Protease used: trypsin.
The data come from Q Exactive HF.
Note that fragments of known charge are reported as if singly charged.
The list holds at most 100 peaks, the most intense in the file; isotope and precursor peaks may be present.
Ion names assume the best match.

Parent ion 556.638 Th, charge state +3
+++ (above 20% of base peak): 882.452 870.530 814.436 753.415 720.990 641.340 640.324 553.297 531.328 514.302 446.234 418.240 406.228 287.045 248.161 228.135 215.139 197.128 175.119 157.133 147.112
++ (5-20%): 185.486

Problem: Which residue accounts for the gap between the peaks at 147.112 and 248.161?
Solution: The distance between the peaks is 101.049, which fits the residue mass of threonine (T), 101.048.

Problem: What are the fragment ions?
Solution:
  147.112 y1 +K
  248.161 y2 +T
  406.228 y4 +GT
  553.297 y5 +F
  640.324 y6 +S
  753.415 y7 +I
  882.452 y8 +E
  446.234 b5
  418.240 a5
  228.135 VQ internal

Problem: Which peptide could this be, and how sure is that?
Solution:
1. LGFAGLVQEISFGTTK [0.99]

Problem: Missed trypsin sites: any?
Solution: Missed sites: 0.

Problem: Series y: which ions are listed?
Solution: y1, y2, y4, y5, y6, y7 and y8.